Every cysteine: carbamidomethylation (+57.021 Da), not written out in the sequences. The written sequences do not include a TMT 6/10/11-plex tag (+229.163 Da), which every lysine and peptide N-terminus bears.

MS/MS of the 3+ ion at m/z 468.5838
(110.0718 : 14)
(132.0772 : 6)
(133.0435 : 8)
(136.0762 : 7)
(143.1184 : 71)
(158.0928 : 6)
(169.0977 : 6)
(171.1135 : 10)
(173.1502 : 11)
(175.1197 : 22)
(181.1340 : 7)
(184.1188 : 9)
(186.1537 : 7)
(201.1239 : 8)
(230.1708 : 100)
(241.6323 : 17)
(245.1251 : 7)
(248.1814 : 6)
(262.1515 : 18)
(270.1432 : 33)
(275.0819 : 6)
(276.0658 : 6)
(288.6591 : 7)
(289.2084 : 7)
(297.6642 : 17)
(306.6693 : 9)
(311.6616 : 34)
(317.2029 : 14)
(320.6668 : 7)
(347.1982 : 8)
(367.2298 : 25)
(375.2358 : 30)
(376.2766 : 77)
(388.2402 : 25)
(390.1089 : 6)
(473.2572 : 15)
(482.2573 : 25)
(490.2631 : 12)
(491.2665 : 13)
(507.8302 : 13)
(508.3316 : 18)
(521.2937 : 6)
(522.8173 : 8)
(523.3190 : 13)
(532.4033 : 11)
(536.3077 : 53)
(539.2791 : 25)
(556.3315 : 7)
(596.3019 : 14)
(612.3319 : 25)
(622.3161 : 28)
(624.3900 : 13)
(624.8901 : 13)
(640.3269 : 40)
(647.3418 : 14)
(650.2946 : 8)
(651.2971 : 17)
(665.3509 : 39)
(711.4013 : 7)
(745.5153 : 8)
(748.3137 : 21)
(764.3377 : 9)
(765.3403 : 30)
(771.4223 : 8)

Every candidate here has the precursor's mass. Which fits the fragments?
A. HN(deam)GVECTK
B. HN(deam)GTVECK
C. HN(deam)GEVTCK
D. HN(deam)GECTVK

B, sequence HN(deam)GTVECK. A count of matched b and y ions gives 7 for A, 11 for B, 8 for C and 7 for D.

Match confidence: 99%
Interpreted peaks: 376.2766 is y(1) | 536.3077 is y(2) | 665.3509 is y(3) | 367.2298 is b(1) | 184.1188 is b(1) 2+ | 482.2573 is b(2) | 241.6323 is b(2) 2+ | 539.2791 is b(3) | 270.1432 is b(3) 2+ | 640.3269 is b(4) | 320.6668 is b(4) 2+ | 647.3418 is y(3)-H2O | 622.3161 is b(4)-H2O | 311.6616 is b(4)-H2O 2+ | 612.3319 is a(4) | 110.0718 is H immonium | 133.0435 is C(cam) immonium | 230.1708 is whole tag